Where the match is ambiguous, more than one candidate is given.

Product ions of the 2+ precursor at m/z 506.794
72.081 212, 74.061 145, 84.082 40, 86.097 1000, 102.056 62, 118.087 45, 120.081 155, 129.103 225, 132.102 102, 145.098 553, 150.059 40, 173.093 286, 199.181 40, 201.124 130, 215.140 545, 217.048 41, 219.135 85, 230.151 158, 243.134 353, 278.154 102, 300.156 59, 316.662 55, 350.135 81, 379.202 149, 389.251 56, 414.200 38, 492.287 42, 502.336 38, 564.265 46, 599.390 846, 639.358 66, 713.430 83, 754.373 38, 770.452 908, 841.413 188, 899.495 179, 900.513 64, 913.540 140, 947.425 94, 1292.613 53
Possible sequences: {"LEGNPLRTI": "99%"}
Formula: C44H77N13O14 | Calculated monoisotopic mass: 1011.5713 Da | Cleavages seen: 7 of 8 | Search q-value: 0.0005 | From protein: Leucine-rich repeat-containing protein 40 (LRRC40, Q9H9A6) | Position in protein: 341-349 | Measured neutral mass: 1011.573 Da | Order not fixed by the main ion series: R7-T8
Assigned peaks: {"y1": 132.102, "y3": 389.251, "y4": 502.336, "y5": 599.390, "y6": 713.430, "y7": 770.452, "y8": 899.495, "b2": 243.134, "b3": 300.156, "b4": 414.200, "a2": 215.140, "imm T": 74.061, "imm L/I": 86.097, "imm E": 102.056}

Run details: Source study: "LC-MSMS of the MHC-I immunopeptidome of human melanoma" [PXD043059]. Source species: Homo sapiens. Experimental condition: extract: MHC class I immunoprecipitated peptides. Peptides analyzed as is, no protease digest. Instrument of acquisition: orbitrap.